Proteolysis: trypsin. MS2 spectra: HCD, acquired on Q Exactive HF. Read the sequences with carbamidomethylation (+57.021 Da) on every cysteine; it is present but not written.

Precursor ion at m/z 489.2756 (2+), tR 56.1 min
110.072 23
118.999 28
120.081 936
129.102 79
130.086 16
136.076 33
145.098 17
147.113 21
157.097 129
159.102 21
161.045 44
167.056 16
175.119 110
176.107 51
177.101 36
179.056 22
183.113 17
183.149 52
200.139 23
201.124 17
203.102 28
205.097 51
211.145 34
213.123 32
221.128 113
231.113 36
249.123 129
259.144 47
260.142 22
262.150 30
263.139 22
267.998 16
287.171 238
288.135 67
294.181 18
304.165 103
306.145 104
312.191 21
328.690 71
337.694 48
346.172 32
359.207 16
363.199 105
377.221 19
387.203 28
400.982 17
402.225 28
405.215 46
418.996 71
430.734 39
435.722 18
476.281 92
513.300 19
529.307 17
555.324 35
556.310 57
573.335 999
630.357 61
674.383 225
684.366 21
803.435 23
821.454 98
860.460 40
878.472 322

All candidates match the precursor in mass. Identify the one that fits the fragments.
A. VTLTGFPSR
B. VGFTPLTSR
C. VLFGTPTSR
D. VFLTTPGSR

VGFTPLTSR, choice B. Matching b and y ions: 6 for A, 14 for B, 5 for C and 5 for D.

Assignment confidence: 99%
Fragment matches:
120.081  F immonium
129.102  a2
157.097  b2
175.119  y1
177.101  internal GF-CO
183.149  internal PL-CO
205.097  internal GF
211.145  internal PL
221.128  internal FT-CO
231.113  internal FT-H2O
249.123  internal FT
262.150  y2
287.171  y5++
288.135  internal GFT-H2O
294.181  internal TPL-H2O
304.165  b3
306.145  internal GFT
312.191  internal TPL
328.690  y6-H2O++
337.694  y6++
346.172  y3-NH3
363.199  y3
377.221  a4
387.203  b4-H2O
402.225  y7-H2O++
405.215  b4
430.734  y8-H2O++
476.281  y4
555.324  y5-H2O
556.310  y5-NH3
573.335  y5
674.383  y6
803.435  b8
821.454  y7
860.460  y8-H2O
878.472  y8